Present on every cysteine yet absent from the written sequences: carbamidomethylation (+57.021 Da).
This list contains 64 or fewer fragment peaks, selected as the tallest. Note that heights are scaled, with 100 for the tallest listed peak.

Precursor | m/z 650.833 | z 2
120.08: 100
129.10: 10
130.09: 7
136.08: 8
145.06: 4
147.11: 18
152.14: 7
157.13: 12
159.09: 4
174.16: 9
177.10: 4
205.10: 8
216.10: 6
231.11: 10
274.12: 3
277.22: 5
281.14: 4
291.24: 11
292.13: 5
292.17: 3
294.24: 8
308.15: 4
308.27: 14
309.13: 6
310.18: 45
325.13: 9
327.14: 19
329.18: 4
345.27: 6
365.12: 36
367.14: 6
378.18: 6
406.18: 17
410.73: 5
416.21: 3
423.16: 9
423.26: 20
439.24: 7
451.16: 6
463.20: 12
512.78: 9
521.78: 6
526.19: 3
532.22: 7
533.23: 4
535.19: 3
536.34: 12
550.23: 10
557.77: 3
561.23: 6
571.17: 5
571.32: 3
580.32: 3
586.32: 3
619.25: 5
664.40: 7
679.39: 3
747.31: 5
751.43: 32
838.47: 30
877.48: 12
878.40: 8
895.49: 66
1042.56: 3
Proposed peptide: [-17.0265]-QFFGSSQIIYK (99%)
Mods: cyclisation to pyroglutamate on the N-terminus; Molecular formula: C63H89N13O17; Intensity explained: 71%; Backbone bonds with an ion: 9 of 10; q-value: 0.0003; Protein: Cell wall protein RBT1 (RBT1, Q59TP1); Position in protein: 188-198; Order taken from the database: Q1-F2
Explained peaks:
120.08: 100 immonium F
129.10: 10 y1-H2O
130.09: 7 y1-NH3
136.08: 8 immonium Y
145.06: 4 internal-GS
147.11: 18 y1
152.14: 7 ?
157.13: 12 ?
159.09: 4 ?
174.16: 9 ?
177.10: 4 internal-FG-CO
205.10: 8 internal-FG
216.10: 6 internal-SQ
231.11: 10 a2
274.12: 3 internal-FGS-H2O
277.22: 5 ?
281.14: 4 ?
291.24: 11 ?
292.13: 5 internal-FGS
292.17: 3 y2-H2O
294.24: 8 ?
308.15: 4 ?
308.27: 14 ?
309.13: 6 ?
310.18: 45 y2
325.13: 9 ?
327.14: 19 ?
329.18: 4 internal-SQI
345.27: 6 ?
365.12: 36 ?
367.14: 6 ?
378.18: 6 a3
406.18: 17 b3
410.73: 5 y7-H2O²⁺
416.21: 3 internal-SSQI
423.16: 9 ?
423.26: 20 y3
439.24: 7 y8-H2O²⁺
451.16: 6 ?
463.20: 12 b4
512.78: 9 y9-H2O²⁺
521.78: 6 y9²⁺
526.19: 3 ?
532.22: 7 b5-H2O
533.23: 4 ?
535.19: 3 ?
536.34: 12 y4
550.23: 10 b5
557.77: 3 ?
561.23: 6 ?
571.17: 5 ?
571.32: 3 ?
580.32: 3 ?
586.32: 3 ?
619.25: 5 b6-H2O
664.40: 7 y5
679.39: 3 ?
747.31: 5 b7-H2O
751.43: 32 y6
838.47: 30 y7
877.48: 12 y8-H2O
878.40: 8 b8
895.49: 66 y8
1042.56: 3 y9

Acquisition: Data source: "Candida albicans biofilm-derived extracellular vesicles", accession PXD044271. Organism: Candida albicans. Sample conditions: strain: SC5314; material: biofilm-derived extracellular vesicles; medium: RPMI 1640 with HEPES; time: 48 h biofilm growth. Digestion enzyme: trypsin. MS instrument: Q Exactive HF.